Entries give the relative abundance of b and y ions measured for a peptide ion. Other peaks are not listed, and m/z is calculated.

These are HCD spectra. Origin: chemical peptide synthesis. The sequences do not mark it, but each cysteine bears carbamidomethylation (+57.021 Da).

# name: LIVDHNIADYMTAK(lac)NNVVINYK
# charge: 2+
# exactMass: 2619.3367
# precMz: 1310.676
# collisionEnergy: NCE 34
692.373 ... 100.0% b6
424.219 ... 84.0% y3
310.176 ... 66.7% y2
537.303 ... 66.5% y4
636.372 ... 63.7% y5
991.521 ... 60.4% b9
805.457 ... 53.3% b7
147.113 ... 39.9% y1
578.330 ... 36.9% b5
1154.584 ... 36.0% b10
1285.625 ... 28.9% b11
1457.709 ... 28.7% b13
227.175 ... 28.3% b2
876.494 ... 25.6% b8
1335.727 ... 13.9% y11
849.483 ... 12.8% y7
1163.642 ... 12.5% y9
963.526 ... 11.5% y8
END

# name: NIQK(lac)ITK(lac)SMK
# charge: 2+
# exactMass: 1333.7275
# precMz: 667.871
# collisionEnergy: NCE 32
147.113 ... 100.0% y1
979.549 ... 93.3% y7
779.433 ... 91.6% y6
666.349 ... 72.5% y5
1107.608 ... 71.7% y8
365.185 ... 48.4% y3
228.134 ... 47.3% b2
278.153 ... 38.5% y2
565.301 ... 37.0% y4
356.193 ... 29.1% b3
556.309 ... 26.4% b4
554.308 ... 15.4% y8++
669.393 ... 8.3% b5
490.278 ... 5.9% y7++
770.441 ... 3.0% b6
1057.589 ... 1.4% b8
END

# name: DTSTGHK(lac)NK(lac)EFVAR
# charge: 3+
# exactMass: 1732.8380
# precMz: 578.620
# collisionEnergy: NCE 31
492.293 ... 100.0% y4
759.389 ... 99.2% y12++
621.336 ... 70.1% y5
217.082 ... 60.0% b2
175.119 ... 47.7% y1
665.349 ... 41.7% y10++
345.224 ... 39.7% y3
246.156 ... 38.0% y2
935.495 ... 35.6% y7
636.838 ... 30.6% y9++
715.873 ... 26.0% y11++
1135.611 ... 25.4% y8
821.452 ... 16.6% y6
799.358 ... 12.3% b7
557.262 ... 11.7% b9++
246.650 ... 7.4% y4++
568.309 ... 6.6% y8++
913.401 ... 6.5% b8
468.251 ... 5.6% y7++
411.229 ... 5.0% y6++
405.162 ... 4.9% b4
1242.560 ... 3.4% b10
599.242 ... 2.2% b6
304.114 ... 1.9% b3
1329.691 ... 1.6% y10
809.913 ... 1.3% y13++
1113.517 ... 0.6% b9
780.370 ... 0.3% b13++
END

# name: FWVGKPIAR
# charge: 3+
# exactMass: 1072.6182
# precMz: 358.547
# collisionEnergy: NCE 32
359.240 ... 100.0% y3
456.293 ... 65.7% y4
228.650 ... 20.1% y4++
175.119 ... 9.8% y1
641.409 ... 5.4% y6
370.742 ... 4.8% y7++
334.155 ... 3.3% b2
246.156 ... 2.7% y2
463.782 ... 2.6% y8++
321.208 ... 1.6% y6++
292.698 ... 1.5% y5++
740.478 ... 0.8% y7
584.388 ... 0.4% y5
433.223 ... 0.3% b3
450.261 ... 0.1% b8++
END

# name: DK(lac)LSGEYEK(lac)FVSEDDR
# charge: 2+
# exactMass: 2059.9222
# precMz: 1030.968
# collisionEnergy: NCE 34
316.150 ... 100.0% b2
175.119 ... 99.1% y1
290.146 ... 56.0% y2
621.247 ... 48.8% y5
1067.500 ... 45.7% y8
1632.702 ... 44.9% y13
867.384 ... 42.9% y7
429.234 ... 35.4% b3
671.314 ... 34.9% b10++
720.316 ... 33.8% y6
1359.606 ... 33.5% y10
1545.670 ... 28.2% y12
1196.543 ... 25.1% y9
1488.649 ... 15.4% y11
405.173 ... 14.1% y3
534.215 ... 9.6% y4
END

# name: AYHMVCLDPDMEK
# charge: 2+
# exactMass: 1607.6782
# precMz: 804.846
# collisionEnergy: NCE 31
619.267 ... 100.0% y10++
619.276 ... 100.0% y5
372.167 ... 88.3% b3
147.113 ... 64.6% y1
503.207 ... 32.9% b4
602.276 ... 29.5% b5
407.196 ... 22.8% y3
1237.526 ... 21.5% y10
276.155 ... 15.9% y2
522.223 ... 15.6% y4
1106.486 ... 14.1% y9
1007.417 ... 13.8% y8
734.303 ... 12.4% y6
762.306 ... 12.0% b6
687.796 ... 8.7% y11++
235.108 ... 6.9% b2
875.390 ... 5.2% b7
990.417 ... 5.0% b8
1374.585 ... 3.9% y11
495.712 ... 2.6% b8++
381.657 ... 1.3% b6++
END